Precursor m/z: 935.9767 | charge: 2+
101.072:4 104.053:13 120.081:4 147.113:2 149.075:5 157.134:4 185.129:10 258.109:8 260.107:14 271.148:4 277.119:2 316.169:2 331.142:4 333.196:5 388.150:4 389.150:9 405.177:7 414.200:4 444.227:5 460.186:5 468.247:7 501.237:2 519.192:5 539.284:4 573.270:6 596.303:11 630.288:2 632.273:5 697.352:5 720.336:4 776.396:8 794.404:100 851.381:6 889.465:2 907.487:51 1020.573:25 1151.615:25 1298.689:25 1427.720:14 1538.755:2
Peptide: LAMQEFMILPTGASSFK
Probability correct: 0.99
Other contenders: none close
PTMs: none | Molecular formula: C85H135N19O24S2 | Mass error: +1.1 ppm | Intensity explained: 92% | Measured neutral mass: 1869.939 Da | Order not fixed by the main ion series: L1-A2, S14-F16
Identified fragments: immonium Q 101.072 | immonium M 104.053 | immonium F 120.081 | y1 147.113 | a2 157.134 | b2 185.129 | internal-QE 258.109 | internal-MQ 260.107 | internal-EF 277.119 | b3 316.169 | internal-AMQ 331.142 | internal-MQE 389.150 | internal-QEF 405.177 | internal-PTGAS 414.200 | b4 444.227 | internal-AMQE 460.186 | y4 468.247 | y5 539.284 | b5 573.270 | y6 596.303 | y7 697.352 | b6 720.336 | y8-H2O 776.396 | y8 794.404 | b7 851.381 | y9 907.487 | y10 1020.573 | y11 1151.615 | y12 1298.689 | y13 1427.720 | y14-NH3 1538.755

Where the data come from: Proteins were proteolysed with trypsin. Instrument used: Q Exactive.